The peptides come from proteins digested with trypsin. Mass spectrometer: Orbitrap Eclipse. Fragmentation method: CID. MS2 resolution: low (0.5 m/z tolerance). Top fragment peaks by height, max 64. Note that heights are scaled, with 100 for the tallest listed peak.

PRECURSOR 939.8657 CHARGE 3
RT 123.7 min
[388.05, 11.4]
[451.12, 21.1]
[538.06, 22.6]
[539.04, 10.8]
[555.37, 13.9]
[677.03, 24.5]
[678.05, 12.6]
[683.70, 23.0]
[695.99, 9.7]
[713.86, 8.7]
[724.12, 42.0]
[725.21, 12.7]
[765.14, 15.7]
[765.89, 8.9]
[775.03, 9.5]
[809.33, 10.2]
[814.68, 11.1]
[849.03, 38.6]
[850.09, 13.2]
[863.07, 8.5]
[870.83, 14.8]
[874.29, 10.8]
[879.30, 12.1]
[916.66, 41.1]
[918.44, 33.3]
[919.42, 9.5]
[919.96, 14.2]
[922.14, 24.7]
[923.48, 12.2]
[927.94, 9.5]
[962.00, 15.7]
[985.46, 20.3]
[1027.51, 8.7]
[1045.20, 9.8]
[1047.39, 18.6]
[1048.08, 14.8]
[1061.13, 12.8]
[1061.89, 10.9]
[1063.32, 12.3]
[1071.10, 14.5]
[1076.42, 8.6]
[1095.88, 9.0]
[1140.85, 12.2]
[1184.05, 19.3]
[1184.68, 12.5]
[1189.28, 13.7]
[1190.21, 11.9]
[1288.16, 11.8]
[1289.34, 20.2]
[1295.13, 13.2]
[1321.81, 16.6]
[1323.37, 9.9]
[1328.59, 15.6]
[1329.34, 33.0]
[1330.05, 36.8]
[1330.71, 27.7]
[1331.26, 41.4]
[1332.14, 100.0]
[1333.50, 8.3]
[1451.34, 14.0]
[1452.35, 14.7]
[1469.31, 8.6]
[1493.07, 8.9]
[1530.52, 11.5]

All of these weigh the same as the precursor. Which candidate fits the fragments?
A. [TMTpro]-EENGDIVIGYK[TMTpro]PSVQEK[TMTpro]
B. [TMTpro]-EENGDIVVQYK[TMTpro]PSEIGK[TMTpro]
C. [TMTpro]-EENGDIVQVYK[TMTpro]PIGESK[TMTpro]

Candidate C. Tally of matched b and y ions: 9 for A, 12 for B and 19 for C.

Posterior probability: 0.99
Annotated peaks:
- y1, 451.12
- y2, 538.06
- y2 M+1, 539.04
- b3, 677.03
- b3 M+1, 678.05
- y7++, 683.70
- y4, 724.12
- y4 M+1, 725.21
- y8++, 765.14
- y9++, 814.68
- b5, 849.03
- b5 M+1, 850.09
- y10++, 879.30
- b13++, 1047.39
- b7, 1061.13
- y14++, 1071.10
- b15++, 1140.85
- b8, 1189.28
- b8 M+1, 1190.21
- b10, 1451.34
- b10 M+1, 1452.35